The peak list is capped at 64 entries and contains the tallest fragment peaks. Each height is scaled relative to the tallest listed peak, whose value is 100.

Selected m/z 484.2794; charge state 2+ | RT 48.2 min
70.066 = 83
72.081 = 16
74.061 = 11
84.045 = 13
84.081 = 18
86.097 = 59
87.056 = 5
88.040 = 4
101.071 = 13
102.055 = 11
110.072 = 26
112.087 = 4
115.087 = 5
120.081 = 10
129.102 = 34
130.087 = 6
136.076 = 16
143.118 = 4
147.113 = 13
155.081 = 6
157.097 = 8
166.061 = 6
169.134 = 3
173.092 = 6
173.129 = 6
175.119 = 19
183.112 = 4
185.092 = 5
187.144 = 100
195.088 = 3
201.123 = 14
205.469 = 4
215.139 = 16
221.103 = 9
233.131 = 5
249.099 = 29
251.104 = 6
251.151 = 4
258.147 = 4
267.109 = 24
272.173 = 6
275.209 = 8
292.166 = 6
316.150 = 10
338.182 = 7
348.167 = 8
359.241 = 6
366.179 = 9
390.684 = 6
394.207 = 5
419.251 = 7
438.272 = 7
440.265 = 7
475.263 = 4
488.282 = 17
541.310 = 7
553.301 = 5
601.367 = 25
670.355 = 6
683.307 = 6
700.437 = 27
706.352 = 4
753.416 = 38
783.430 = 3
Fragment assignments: 74.061 -> a1 | 84.081 -> K-NH3 immonium | 86.097 -> L/I immonium | 88.040 -> D immonium | 129.102 -> y1-H2O | 130.087 -> y1-NH3 | 136.076 -> Y immonium | 147.113 -> y1 | 187.144 -> a2 | 215.139 -> b2 | 275.209 -> y2 | 316.150 -> int SLD | 438.272 -> y3 | 553.301 -> y4 | 753.416 -> y6
Leading candidate: TISLDYKK - confident, 99%
Formula: C44H74N10O14
Calculated monoisotopic mass: 966.5386 Da
Explained intensity: 40%
Bond coverage: 5 of 7
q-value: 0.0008
Protein match: Activating signal cointegrator 1 complex subunit 3 (ASCC3, Q8N3C0)
Residues: 191-198
Species: Homo sapiens
Neutral mass: 966.544 Da

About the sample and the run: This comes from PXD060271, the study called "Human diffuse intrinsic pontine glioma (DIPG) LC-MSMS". Sample organism: Homo sapiens. Protease used: trypsin. Instrument: Q Exactive HF; fragmentation: HCD.